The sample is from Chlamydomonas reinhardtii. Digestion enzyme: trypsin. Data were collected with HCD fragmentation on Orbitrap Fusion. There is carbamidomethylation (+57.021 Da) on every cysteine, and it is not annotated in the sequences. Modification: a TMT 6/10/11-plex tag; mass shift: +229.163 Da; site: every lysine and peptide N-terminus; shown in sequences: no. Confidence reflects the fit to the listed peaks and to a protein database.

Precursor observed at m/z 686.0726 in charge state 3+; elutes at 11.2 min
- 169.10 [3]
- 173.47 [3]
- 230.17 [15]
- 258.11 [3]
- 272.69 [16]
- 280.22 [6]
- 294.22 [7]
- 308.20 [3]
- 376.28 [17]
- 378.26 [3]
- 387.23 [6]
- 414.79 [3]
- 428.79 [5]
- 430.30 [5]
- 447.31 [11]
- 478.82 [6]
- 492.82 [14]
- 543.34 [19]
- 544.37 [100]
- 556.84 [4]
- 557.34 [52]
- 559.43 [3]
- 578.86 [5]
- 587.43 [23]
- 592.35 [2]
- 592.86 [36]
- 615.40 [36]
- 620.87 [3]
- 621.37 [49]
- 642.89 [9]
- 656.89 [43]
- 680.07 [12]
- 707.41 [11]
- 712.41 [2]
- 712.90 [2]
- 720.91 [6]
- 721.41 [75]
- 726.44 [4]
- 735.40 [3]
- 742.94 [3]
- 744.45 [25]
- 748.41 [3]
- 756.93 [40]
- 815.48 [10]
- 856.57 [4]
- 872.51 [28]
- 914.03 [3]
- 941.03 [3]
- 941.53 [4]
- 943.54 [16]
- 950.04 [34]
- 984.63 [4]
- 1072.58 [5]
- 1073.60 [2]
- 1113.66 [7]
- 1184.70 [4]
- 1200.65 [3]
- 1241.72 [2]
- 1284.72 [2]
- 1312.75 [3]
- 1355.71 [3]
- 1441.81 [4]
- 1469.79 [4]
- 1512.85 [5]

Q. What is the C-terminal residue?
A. Lysine, i.e. K.

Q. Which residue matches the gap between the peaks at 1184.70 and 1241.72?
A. The peaks are 57.02 apart, matching glycine (G) with residue mass 57.02.

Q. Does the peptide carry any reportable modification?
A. No, none to report.

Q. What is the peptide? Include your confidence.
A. KPATQEAGAEAPAK [0.99]

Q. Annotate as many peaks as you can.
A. internal-PA (169.10), whole tag (230.17), internal-QE (258.11), y3^2 (272.69), b1^2 (294.22), y4^2 (308.20), y1 (376.28), b3^2 (378.26), b4^2 (428.79), y2 (447.31), b5^2 (492.82), y3 (544.37), b6^2 (557.34), a1 (559.43), b1 (587.43), b7^2 (592.86), y4 (615.40), b8^2 (621.37), b9^2 (656.89), precursor-H2O^3 (680.07), b10-NH3^2 (712.90), b10^2 (721.41), y5-H2O (726.44), y13^2 (735.40), y5 (744.45), b11-NH3^2 (748.41), b11^2 (756.93), y6 (815.48), b4 (856.57), y7 (872.51), y8 (943.54), b5 (984.63), y9 (1072.58), b6 (1113.66), b7 (1184.70), y10 (1200.65), b8 (1241.72), y12-NH3 (1355.71), b10 (1441.81), y13 (1469.79), b11 (1512.85)